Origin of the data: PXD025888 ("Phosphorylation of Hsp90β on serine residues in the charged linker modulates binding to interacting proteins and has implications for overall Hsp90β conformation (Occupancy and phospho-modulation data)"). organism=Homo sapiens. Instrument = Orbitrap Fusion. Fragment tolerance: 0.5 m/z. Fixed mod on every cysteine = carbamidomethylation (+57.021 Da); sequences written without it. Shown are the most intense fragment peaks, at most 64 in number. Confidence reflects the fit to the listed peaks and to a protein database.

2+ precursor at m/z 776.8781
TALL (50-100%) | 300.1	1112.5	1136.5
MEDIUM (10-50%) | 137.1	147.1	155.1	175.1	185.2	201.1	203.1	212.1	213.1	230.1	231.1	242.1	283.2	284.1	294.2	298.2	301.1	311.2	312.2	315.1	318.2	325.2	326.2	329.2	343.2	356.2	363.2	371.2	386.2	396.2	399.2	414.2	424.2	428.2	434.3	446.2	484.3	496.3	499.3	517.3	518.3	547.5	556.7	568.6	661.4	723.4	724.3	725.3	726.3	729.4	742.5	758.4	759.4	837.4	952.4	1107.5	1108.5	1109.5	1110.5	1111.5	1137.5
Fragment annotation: y1 (185.2), y2 (300.1), y4 (496.3), y6 (724.3), y7 (837.4), y8 (952.4), y10 (1136.5), b2 (231.1), b3 (318.2), a2 (203.1), y3 or b4-H2O (399.2), y10 iso1 (1137.5)
Likeliest peptide: TESVPSDINNPVDR(+10)
Confidence in the match: almost certain, 99%
Elemental formula: C57[13C]6H103N15[15N]4O26; Error: +0.8 ppm; Explained intensity: 27%; Bond coverage: 9 of 13; Source protein: Kinase suppressor of Ras 1 (KSR1, Q8IVT5); Protein's organism: Homo sapiens; Observed mass: 1551.742 Da